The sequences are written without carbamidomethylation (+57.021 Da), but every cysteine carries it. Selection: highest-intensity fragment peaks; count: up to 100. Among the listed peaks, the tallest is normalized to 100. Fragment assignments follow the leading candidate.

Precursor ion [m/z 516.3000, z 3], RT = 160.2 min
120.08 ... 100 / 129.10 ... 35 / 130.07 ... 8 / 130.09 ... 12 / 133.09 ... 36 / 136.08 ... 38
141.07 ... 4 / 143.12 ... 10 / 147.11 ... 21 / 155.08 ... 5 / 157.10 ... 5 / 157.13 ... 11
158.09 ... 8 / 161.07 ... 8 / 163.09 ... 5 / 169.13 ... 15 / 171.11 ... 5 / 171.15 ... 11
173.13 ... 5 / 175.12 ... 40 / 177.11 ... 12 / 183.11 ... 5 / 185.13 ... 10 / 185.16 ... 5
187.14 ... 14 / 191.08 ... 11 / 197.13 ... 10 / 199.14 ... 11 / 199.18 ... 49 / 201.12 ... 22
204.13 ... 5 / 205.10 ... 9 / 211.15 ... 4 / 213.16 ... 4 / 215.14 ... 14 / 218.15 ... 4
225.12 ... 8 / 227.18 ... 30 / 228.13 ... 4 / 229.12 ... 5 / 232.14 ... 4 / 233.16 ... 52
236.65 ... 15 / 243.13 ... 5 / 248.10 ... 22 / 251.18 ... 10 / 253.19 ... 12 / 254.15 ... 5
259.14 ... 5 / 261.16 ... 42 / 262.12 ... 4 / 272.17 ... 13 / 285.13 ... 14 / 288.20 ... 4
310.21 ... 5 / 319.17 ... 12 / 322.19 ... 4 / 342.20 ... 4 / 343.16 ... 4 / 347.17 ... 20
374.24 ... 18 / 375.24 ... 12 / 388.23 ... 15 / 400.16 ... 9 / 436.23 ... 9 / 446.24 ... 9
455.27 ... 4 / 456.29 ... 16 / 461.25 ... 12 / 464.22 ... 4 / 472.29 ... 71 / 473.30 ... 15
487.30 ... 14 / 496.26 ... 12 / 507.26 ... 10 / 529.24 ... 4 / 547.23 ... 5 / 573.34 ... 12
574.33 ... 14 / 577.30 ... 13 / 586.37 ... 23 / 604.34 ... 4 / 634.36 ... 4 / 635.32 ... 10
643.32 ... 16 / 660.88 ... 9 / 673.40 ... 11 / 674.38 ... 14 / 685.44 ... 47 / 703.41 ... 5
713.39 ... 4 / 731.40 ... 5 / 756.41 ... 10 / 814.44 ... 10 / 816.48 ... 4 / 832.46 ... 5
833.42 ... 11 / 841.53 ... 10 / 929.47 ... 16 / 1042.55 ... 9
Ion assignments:
y1 +R: 175.12
y3 +VT: 375.24
y4 +P: 472.29
y4²⁺: 236.65
y5 +T: 573.34
y6 +T: 674.38
y7 +G: 731.40
y8 +T: 832.46
b2 +LF: 261.16
b3 +I: 374.24
b7: 816.48
y1-NH3: 158.09
y2-NH3: 259.14
y4-NH3: 455.27
y4-NH3²⁺: 228.13
y7-H2O: 713.39
y8-H2O: 814.44
y9-H2O: 929.47
y10-H2O: 1042.55
a2: 233.16
int(LLD): 342.20
imm F: 120.08
Candidate: LFILLDTGTTPVTR (prob. 99%)
Modified residues: none
Monoisotopic mass: 1545.8766 Da
Protein match: TATA-binding protein-associated factor 172 (BTAF1, O14981)
Position in protein: 9-22
Observed mass: 1545.878 Da

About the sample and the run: Organism: Homo sapiens. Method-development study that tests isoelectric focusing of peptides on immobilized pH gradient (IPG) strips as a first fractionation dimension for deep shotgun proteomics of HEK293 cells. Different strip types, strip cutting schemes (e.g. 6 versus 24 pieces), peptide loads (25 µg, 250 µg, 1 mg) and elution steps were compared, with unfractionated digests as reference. Cleaved with trypsin. MS/MS fragmentation: HCD.